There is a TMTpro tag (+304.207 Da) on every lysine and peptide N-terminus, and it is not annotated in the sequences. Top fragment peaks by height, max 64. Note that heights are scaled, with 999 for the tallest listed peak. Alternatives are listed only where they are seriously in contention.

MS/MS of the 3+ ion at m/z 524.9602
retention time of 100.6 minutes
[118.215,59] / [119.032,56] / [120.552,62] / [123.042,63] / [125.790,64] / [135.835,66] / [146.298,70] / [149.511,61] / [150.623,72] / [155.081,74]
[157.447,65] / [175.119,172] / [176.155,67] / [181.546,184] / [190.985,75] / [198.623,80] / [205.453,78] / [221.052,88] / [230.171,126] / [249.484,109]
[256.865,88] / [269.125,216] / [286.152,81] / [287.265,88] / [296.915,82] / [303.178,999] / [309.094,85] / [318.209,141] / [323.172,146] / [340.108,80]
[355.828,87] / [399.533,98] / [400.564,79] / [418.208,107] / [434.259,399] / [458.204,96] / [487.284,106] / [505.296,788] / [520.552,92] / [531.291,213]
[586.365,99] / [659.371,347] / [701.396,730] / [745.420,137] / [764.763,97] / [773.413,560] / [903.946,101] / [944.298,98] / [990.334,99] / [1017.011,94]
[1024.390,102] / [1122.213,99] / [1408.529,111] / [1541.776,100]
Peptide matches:
1) EAPGNVGLLDQR	99%
Formula: C61[13C]7H114N18[15N]2O22
Mass error: -0.3 ppm
Cleavages seen: 9 of 11
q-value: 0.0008
Protein match: Acetylcholinesterase (Ache, P21836)
Measured neutral mass: 1571.859 Da
Order not shown by the fragments: P3-G4, G7-L8
Fragment assignments:
[118.215,59] ? / [119.032,56] ? / [120.552,62] ? / [123.042,63] ? / [125.790,64] ? / [135.835,66] ? / [146.298,70] ? / [149.511,61] ? / [150.623,72] ? / [155.081,74] internal PG
[157.447,65] ? / [175.119,172] y1 / [176.155,67] ? / [181.546,184] ? / [190.985,75] ? / [198.623,80] ? / [205.453,78] ? / [221.052,88] ? / [230.171,126] ? / [249.484,109] ?
[256.865,88] ? / [269.125,216] internal PGN / [286.152,81] y2-NH3 / [287.265,88] ? / [296.915,82] ? / [303.178,999] y2 / [309.094,85] ? / [318.209,141] ? / [323.172,146] ? / [340.108,80] ?
[355.828,87] ? / [399.533,98] ? / [400.564,79] ? / [418.208,107] y3 / [434.259,399] b1 / [458.204,96] ? / [487.284,106] b2-H2O / [505.296,788] b2 / [520.552,92] ? / [531.291,213] y4
[586.365,99] ? / [659.371,347] b4 / [701.396,730] y6 / [745.420,137] a5 / [764.763,97] ? / [773.413,560] b5 / [903.946,101] ? / [944.298,98] ? / [990.334,99] ? / [1017.011,94] ?
[1024.390,102] ? / [1122.213,99] ? / [1408.529,111] ? / [1541.776,100] ?

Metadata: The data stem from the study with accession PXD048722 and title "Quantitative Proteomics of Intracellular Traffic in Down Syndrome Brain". The sample derives from Mus musculus. Recorded for this sample: strain: Ts65Dn x B6C3F1 offspring; material: cerebral cortex synaptic fraction; extract: Triton-insoluble synaptic fraction. Proteins were digested with trypsin. Measurements were performed with Orbitrap Fusion as the instrument.